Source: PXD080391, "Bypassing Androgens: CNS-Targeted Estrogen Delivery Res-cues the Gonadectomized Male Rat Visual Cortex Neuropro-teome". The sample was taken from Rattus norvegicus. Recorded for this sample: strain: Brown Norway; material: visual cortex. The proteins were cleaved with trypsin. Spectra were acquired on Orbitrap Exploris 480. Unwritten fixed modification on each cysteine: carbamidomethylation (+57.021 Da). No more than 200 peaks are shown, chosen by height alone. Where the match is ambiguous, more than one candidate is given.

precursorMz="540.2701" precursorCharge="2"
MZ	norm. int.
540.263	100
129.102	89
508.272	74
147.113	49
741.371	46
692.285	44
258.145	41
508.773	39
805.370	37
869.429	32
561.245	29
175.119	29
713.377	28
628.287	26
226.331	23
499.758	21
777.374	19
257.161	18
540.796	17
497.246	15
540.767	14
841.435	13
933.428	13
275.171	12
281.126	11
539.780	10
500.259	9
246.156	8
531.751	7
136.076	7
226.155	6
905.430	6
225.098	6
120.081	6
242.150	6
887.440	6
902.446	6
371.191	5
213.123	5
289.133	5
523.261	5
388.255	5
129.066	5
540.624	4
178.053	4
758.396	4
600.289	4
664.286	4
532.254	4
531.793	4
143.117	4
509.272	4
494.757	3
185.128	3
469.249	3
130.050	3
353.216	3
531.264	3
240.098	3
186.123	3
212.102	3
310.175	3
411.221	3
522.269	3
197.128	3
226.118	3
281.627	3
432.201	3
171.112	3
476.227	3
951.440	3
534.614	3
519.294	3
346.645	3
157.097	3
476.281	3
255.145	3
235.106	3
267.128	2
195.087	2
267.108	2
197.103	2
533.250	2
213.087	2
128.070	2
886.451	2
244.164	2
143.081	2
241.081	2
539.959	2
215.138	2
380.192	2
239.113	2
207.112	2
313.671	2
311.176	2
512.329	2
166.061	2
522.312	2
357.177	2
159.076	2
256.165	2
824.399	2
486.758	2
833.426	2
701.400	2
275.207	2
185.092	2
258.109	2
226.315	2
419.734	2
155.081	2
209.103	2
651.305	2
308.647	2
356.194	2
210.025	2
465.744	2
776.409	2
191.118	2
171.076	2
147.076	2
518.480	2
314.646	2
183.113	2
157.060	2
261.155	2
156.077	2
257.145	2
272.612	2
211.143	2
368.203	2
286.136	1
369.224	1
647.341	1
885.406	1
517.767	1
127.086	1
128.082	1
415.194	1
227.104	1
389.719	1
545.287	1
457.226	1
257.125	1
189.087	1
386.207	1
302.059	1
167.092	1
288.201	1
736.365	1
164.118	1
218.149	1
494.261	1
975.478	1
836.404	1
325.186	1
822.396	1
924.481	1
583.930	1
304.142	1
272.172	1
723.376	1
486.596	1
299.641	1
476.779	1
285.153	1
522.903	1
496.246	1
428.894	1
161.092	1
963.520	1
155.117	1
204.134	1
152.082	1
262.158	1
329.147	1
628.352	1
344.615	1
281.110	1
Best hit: RM[Oxidation]QEMLQK
Conf.: almost certain
Precursor error: -0.6 ppm
Cleavages seen: 6 of 7
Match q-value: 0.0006
Order not shown by the fragments: R1-M2
Fragment assignments: 129.102 is y1-H2O; 147.113 is y1; 257.161 is y2-H2O; 258.145 is y2-NH3; 272.612 is b4-NH3(2+); 275.171 is y2; 281.126 is b4(2+); 281.627 is b4(2+) isotope; 286.136 is b2-H2O; 304.142 is b2; 346.645 is b5(2+); 368.203 is b3-CH4SO; 380.192 is y6-NH3(2+); 388.255 is y3; 432.201 is b3; 497.246 is b4-CH4SO; 508.272 is parent-CH4SO(2+); 508.773 is parent-CH4SO(2+) isotope; 509.272 is parent-CH4SO(2+) 2nd isotope; 519.294 is y4; 531.264 is parent-H2O(2+); 533.250 is a4; 561.245 is b4; 628.287 is b5-CH4SO; 664.286 is a5; 692.285 is b5; 741.371 is b6-CH4SO; 777.374 is a6; 805.370 is b6; 869.429 is b7-CH4SO; 905.430 is y7-H2O; 933.428 is b7